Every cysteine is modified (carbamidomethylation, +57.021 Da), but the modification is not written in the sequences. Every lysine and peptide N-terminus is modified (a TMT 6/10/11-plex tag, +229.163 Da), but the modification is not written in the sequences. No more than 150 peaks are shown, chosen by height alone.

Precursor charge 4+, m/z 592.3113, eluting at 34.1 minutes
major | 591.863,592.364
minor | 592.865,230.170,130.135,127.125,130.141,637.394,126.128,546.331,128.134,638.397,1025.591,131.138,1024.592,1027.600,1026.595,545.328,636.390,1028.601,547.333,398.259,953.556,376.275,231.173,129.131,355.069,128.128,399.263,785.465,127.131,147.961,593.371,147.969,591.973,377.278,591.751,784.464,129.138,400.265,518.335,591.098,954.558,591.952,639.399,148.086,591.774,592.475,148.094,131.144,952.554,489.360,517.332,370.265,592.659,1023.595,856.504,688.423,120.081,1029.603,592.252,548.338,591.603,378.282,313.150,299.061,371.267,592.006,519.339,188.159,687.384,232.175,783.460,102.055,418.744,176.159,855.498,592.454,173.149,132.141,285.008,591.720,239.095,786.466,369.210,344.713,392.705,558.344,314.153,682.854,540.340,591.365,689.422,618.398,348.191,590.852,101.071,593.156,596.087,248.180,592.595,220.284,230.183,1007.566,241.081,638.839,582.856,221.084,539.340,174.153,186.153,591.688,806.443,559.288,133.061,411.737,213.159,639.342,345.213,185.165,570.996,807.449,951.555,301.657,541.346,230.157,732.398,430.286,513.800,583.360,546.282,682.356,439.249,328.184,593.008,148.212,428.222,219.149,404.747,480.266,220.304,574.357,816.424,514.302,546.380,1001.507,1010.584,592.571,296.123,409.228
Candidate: LSQEEQGLQTEM[Oxidation]EELK 0.90
Modifications: oxidation on M12; Formula: C94[13C]8H170N22[15N]2O37S; Error: +3.1 ppm; Matched intensity: 13%; Backbone bonds with an ion: 8 of 15; From protein: OmpH family outer membrane protein (DQK91_20255, A0A6P1ZAS1); Position in protein: 58-73; Stretches of unproven order: L1-S2, Q6-G7, L8-E13
Fragment matches:
y(1)+: 376.275
y(2)+: 489.360
y(3)+: 618.398
b(2)+: 430.286
b(3)+: 558.344
b(4)+: 687.384
b(5)+: 816.424
b(7)+: 1001.507
b(3)-H2O+: 540.340
immonium Q: 101.071
immonium E: 102.055
whole tag: 230.170
reporter: 126.128
reporter: 127.125
reporter: 127.131
reporter: 128.128
reporter: 128.134
reporter: 129.131
reporter: 129.138
reporter: 130.135
reporter: 130.141
reporter: 131.138
reporter: 131.144
reporter isotope: 132.141
whole tag isotope: 231.173
whole tag 2nd isotope: 232.175
y(1)+ isotope: 377.278
y(1)+ 2nd isotope: 378.282
b(3)-H2O+ isotope: 541.346

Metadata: Derived from Oceanidesulfovibrio marinus. The sample: run type: fraction series; strain: CS1; material: cells. Proteolysis was carried out with trypsin. Fragmentation was carried out by HCD, with Q Exactive Plus as the instrument.